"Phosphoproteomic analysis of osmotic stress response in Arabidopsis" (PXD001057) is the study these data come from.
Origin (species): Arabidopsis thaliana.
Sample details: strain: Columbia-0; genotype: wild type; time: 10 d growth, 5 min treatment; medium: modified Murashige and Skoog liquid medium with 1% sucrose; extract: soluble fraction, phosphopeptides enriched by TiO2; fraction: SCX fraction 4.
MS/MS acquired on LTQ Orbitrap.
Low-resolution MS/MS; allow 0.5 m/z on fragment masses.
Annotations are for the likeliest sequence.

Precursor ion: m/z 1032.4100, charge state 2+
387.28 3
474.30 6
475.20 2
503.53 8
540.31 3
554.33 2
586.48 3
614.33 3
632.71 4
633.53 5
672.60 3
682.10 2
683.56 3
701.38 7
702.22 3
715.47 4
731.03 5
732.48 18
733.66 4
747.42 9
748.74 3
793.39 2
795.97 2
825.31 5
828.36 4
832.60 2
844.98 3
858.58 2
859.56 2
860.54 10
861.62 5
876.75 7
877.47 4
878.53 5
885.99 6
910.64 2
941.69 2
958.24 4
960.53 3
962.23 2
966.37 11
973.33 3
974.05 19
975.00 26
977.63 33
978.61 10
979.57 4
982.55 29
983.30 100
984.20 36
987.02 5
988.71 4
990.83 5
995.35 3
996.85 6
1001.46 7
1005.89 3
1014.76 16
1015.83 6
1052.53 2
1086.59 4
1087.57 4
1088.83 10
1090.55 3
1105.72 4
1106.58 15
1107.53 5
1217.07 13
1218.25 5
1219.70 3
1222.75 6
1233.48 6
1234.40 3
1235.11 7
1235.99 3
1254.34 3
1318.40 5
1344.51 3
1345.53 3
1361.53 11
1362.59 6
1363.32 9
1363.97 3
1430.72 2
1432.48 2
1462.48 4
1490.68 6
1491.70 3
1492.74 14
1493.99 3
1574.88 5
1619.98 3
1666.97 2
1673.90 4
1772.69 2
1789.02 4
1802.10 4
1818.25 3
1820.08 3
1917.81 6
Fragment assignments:
- 503.53: y4
- 747.42: y6 +DE
- 977.63: y8 +TE
- 1105.72: y9 +Q
- 701.38: b5
- 1086.59: b8 +QQ(deam)Q
- 1673.90: b13
- 858.58: y7-H2O
- 960.53: y8-NH3
- 474.30: b4-H3PO4
- 554.33: b4-H2O
- 860.54: b7-H3PO4
- 988.71: b8-H3PO4
- 983.30: prec-H3PO4²⁺
- 475.20: b4-H3PO4 isotope
- 702.22: b5 isotope
- 861.62: b7-H3PO4 isotope
- 978.61: y8 isotope
Best match: FQS(ph)EEQQ(deam)QTEDELQDK at M+1
Reliability: tentative, 45%
Close rivals: FQS(ph)EEQQQ(deam)TEDELQDK at M+1 [doubtful, 25%]; FQ(deam)S(ph)EEQQQ(deam)TEDELQDK [doubtful, 10%]
Measured neutral mass: 2062.805 Da (M+1 peak)